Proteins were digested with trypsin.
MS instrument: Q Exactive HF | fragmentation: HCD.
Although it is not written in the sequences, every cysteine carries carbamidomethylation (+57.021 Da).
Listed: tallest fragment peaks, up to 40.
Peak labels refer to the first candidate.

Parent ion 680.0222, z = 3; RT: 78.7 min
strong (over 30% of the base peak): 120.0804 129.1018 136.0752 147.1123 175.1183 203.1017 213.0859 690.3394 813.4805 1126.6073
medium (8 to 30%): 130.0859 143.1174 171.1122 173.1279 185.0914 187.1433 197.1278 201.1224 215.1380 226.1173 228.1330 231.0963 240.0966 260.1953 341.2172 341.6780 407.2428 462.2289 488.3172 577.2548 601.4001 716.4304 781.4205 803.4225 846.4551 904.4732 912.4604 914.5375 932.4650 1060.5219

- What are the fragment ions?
  y7 at 813.4805 | y10 at 1126.6073 | y1 at 175.1183 | b6^2 at 341.6780 | b17^2 at 932.4650 | y5 at 601.4001 | y7^2 at 407.2428 | b2-18 at 226.1173 | y4 at 488.3172 | y6 at 716.4304 | b8 at 912.4604 | b7 at 781.4205 | y8 at 914.5375

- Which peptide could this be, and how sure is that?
  DKTSIHVMPDTPDILLSR
Estimated confidence: 0.98

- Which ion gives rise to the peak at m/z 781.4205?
  The ion b7 gives the peak at m/z 781.4205; it corresponds to the first 7 residues (DKTSIHV), charge 1+.

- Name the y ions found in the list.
  y1, y4, y5, y6, y7, y8 and y10.